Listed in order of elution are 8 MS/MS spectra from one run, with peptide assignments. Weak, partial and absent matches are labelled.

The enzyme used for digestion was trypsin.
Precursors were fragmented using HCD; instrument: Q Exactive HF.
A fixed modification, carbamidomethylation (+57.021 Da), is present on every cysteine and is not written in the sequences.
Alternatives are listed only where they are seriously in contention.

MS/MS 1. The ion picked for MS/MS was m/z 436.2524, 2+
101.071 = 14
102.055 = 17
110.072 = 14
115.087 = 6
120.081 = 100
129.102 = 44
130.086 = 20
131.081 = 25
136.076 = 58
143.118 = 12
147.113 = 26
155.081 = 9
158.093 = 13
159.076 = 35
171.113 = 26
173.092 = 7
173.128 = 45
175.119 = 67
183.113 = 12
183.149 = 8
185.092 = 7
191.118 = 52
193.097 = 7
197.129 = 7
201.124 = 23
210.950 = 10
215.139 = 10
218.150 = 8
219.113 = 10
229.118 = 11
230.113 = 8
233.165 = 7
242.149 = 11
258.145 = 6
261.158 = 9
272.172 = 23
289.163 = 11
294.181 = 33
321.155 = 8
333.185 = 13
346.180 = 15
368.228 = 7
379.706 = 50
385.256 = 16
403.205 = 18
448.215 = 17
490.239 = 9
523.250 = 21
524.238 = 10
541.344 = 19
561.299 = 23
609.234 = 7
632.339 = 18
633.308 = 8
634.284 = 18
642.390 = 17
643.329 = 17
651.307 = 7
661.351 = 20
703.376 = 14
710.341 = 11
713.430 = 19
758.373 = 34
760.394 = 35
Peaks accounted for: 131.08: a2; 158.09: y1-17; 159.08: b2; 175.12: y1; 230.11: b3; 368.23: y3-17; 385.26: y3; 541.34: y5; 642.39: y6; 713.43: y7
Best match: SAATGVPLR, 80%
Neutral mass: 870.490 Da

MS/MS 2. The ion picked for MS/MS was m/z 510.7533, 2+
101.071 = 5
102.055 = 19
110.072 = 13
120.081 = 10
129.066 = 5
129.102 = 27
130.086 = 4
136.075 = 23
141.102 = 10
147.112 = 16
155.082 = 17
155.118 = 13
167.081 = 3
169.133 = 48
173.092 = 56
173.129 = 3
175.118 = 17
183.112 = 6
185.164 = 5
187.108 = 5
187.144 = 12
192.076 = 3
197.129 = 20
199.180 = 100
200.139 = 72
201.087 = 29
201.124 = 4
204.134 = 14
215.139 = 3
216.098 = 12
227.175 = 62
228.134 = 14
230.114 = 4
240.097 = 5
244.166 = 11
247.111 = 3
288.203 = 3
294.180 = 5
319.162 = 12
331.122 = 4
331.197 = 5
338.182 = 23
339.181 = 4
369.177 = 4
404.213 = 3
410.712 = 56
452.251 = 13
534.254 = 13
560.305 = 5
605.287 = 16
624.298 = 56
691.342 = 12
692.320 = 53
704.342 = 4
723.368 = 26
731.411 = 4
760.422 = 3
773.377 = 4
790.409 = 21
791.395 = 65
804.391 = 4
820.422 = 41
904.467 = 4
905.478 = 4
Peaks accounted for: 102.06: imm E; 120.08: imm F; 129.10: y1-18; 130.09: y1-17; 147.11: y1; 173.09: a2; 201.09: b2; 294.18: y2; 331.12: int. GDGT; 369.18: int. PVGD; 410.71: y8^2; 452.25: y4; 624.30: y6; 723.37: y7; 820.42: y8
Best match: AEPVGDGTFK, 95%
Mods: none; Calculated monoisotopic mass: 1019.4924 Da; Neutral mass: 1019.492 Da

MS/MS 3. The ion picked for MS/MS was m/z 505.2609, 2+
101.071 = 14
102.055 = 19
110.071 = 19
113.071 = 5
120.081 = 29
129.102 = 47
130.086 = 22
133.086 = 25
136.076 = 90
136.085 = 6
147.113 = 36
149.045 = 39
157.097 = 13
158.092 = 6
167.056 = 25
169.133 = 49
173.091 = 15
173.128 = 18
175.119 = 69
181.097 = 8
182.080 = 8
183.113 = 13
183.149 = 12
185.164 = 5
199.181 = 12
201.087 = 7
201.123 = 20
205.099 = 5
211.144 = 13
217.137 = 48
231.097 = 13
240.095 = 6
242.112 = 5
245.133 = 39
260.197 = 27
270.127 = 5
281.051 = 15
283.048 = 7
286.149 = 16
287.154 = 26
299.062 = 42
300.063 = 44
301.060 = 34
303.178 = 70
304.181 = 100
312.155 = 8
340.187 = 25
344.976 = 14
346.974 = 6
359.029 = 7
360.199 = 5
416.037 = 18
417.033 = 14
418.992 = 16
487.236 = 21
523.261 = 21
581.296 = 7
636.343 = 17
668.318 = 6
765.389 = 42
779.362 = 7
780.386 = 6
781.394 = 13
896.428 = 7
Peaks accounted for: 102.06: imm E; 136.08: imm Y; 158.09: y1-17; 175.12: y1; 217.14: a2; 245.13: b2; 360.20: y3; 523.26: y4; 636.34: y5; 765.39: y6; 896.43: y7
Best match: LMEIYANR, 95%
Mods: none; Calculated monoisotopic mass: 1008.5063 Da; Neutral mass: 1008.507 Da

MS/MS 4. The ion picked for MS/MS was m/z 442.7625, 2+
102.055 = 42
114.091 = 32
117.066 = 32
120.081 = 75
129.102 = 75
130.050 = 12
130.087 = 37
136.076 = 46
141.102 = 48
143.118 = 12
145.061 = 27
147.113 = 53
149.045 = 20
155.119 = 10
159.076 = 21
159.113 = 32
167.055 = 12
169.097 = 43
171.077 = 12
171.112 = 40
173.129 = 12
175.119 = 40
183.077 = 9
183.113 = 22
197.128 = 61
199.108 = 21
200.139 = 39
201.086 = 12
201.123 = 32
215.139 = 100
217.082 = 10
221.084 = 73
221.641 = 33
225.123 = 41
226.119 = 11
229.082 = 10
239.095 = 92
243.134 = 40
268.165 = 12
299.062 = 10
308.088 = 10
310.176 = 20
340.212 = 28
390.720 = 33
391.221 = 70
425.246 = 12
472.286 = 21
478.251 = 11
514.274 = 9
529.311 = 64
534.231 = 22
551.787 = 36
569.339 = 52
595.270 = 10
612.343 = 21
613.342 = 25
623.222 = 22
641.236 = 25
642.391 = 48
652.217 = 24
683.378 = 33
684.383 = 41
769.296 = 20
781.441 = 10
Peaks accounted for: 102.06: a1; 175.12: y1; 215.14: a2; 221.64: y4^2; 225.12: b2-18; 243.13: b2; 268.17: int. PLG; 425.25: b4-18; 529.31: y5; 642.39: y6
Best match: ELLSPLGR, 35% or EILSPLGR, 35%
Neutral mass: 883.510 Da

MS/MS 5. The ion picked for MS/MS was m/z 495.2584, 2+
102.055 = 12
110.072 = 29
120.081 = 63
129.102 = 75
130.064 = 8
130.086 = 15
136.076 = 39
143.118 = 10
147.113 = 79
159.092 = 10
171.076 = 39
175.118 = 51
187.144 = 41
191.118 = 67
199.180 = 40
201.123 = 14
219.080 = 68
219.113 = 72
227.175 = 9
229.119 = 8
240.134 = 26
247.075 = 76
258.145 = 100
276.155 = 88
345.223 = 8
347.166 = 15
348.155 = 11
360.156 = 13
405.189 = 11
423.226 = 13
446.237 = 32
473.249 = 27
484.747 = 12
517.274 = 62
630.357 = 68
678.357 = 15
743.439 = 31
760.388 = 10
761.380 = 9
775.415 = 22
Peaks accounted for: 175.12: y1; 219.08: a2; 247.08: b2; 347.17: y3; 360.16: b3; 446.24: y4; 473.25: b4; 517.27: y5; 630.36: y6; 743.44: y7
Best match: DMLLAVGDR, 99%
Mods: none; Calculated monoisotopic mass: 988.5012 Da; Neutral mass: 988.502 Da

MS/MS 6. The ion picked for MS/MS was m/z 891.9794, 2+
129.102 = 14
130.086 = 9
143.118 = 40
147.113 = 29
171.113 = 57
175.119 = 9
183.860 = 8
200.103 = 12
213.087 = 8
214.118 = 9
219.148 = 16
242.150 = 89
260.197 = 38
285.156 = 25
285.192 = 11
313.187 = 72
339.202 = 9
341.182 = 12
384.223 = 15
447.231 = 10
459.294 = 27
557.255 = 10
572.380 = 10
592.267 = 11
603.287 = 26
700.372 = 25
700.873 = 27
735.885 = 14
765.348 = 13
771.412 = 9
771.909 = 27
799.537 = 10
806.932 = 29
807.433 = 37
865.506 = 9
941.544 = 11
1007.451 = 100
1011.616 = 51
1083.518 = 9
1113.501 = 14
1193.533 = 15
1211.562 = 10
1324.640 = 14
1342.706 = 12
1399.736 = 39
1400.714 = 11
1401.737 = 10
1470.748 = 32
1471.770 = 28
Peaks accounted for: 129.10: y1-18; 130.09: y1-17; 143.12: a2; 147.11: y1; 171.11: b2; 200.10: int. AQ; 213.09: int. DP; 214.12: int. AAA; 242.15: b3; 260.20: y2; 285.19: a4; 313.19: b4; 341.18: int. PDK; 384.22: b5; 459.29: y4; 572.38: y5; 700.37: y13^2; 700.87: y13^2 13C; 735.89: y14^2; 771.41: y15^2; 799.54: y7; 806.93: y16^2; 807.43: y16^2 13C; 1011.62: y9; 1342.71: y12; 1399.74: y13
Best match: AVAAAGTDDPDKVIAQLK, 99%
Mods: none; Calculated monoisotopic mass: 1781.9523 Da; Neutral mass: 1781.944 Da

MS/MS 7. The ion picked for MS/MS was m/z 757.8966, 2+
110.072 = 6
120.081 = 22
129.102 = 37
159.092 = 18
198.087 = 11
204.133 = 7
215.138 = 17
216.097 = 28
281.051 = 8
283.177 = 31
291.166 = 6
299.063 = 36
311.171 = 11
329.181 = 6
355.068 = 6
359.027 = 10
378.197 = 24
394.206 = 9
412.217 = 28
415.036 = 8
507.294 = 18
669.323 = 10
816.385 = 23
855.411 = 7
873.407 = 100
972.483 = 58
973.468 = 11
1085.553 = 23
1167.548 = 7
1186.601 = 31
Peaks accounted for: 120.08: imm F; 129.10: y1-18; 198.09: b3-18; 204.13: y2; 215.14: int. TI; 216.10: b3; 291.17: y3; 311.17: b4-18; 329.18: b4; 378.20: y4; 412.22: b5-18; 669.32: y7; 816.39: y8; 873.41: y9; 972.48: y10; 1085.55: y11; 1186.60: y12
Best match: GGTITLVGFGSFSSGK, 99%
Mods: none; Calculated monoisotopic mass: 1513.7777 Da; Neutral mass: 1513.779 Da

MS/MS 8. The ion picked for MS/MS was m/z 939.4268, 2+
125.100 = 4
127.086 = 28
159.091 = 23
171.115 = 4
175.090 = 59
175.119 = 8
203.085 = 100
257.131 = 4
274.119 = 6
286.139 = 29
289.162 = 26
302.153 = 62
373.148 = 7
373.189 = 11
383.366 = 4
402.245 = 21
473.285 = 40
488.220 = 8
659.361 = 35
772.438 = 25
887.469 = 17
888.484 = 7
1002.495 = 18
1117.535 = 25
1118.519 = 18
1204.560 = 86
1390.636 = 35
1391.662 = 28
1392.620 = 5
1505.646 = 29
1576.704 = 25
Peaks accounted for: 159.09: imm W; 175.09: a2; 175.12: y1; 203.09: b2; 274.12: int. WS; 286.14: int. VAD; 289.16: y2; 302.15: b3; 373.15: int. ADW; 373.19: b4; 402.25: y3; 473.29: y4; 488.22: b5; 659.36: y5; 772.44: y6; 887.47: y7; 1002.50: y8; 1117.54: y9; 1204.56: y10; 1390.64: y11; 1505.65: y12; 1576.70: y13
Best match: AMVADWSDDDIWALNR, 99%
Mods: none; Calculated monoisotopic mass: 1876.8414 Da; Neutral mass: 1876.839 Da